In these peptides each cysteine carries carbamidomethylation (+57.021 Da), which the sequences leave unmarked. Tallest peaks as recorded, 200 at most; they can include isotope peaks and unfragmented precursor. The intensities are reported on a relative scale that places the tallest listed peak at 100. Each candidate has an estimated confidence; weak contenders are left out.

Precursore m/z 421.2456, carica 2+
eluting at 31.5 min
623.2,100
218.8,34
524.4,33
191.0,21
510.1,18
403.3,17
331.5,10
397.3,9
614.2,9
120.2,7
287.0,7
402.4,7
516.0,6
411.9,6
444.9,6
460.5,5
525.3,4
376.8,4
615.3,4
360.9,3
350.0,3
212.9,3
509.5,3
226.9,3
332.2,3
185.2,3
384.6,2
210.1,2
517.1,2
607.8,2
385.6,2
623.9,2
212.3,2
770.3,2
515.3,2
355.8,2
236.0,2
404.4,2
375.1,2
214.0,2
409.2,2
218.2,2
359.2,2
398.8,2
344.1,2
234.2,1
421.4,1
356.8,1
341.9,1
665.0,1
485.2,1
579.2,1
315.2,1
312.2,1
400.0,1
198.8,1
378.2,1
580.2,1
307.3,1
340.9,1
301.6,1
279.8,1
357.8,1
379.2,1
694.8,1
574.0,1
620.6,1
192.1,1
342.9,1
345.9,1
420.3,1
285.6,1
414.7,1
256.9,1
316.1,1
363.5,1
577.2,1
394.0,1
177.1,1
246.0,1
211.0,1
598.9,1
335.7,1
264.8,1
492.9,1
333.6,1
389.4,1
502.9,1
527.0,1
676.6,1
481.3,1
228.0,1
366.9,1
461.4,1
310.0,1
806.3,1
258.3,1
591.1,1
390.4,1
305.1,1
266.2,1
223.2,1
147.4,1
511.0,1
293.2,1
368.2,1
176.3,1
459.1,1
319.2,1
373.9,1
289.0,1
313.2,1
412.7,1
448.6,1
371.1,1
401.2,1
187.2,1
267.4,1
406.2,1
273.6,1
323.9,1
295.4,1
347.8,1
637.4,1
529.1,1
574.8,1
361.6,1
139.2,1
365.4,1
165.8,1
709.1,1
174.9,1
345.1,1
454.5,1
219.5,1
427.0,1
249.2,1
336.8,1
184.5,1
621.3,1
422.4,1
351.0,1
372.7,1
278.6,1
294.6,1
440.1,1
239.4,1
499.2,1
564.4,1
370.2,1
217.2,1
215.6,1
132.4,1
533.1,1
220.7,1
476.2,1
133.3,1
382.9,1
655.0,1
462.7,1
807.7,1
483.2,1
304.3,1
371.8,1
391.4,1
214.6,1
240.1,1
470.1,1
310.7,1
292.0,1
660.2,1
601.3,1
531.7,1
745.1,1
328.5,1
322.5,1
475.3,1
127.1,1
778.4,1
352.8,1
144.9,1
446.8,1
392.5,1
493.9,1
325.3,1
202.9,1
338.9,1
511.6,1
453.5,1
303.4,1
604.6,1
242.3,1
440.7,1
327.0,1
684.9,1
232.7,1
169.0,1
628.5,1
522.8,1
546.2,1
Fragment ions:
| m/z | ion |
|---|---|
| 623.2 | y5 |
| 218.8 | b2 |
| 191.0 | a2 |
| 510.1 | y4 |
| 397.3 | y3 |
| 332.2 | b3 |
| 770.3 | y6 |
| 511.0 | y4 13C |
Top hit: AFLLYSK, near certain, 98%
Formula: C42H64N8O10
Monoisotopic mass: 840.4745 Da
Share of listed intensity explained: 42%
Backbone bonds with an ion: 4 of 6
Species: Trichococcus patagoniensis
Precursor neutral mass: 840.477 Da

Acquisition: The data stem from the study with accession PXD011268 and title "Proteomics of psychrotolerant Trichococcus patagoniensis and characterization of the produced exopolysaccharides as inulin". Sample: Trichococcus patagoniensis. Sample details: strain: DSM 18806T; material: cells; treatment: growth at 30 °C; extract: French press lysate, in-gel tryptic digest; fraction: gel slice c. The proteins were cleaved with trypsin. Which instrument and fragmentation? LTQ Orbitrap and CID. Expect fragment mass errors of up to 0.5 m/z.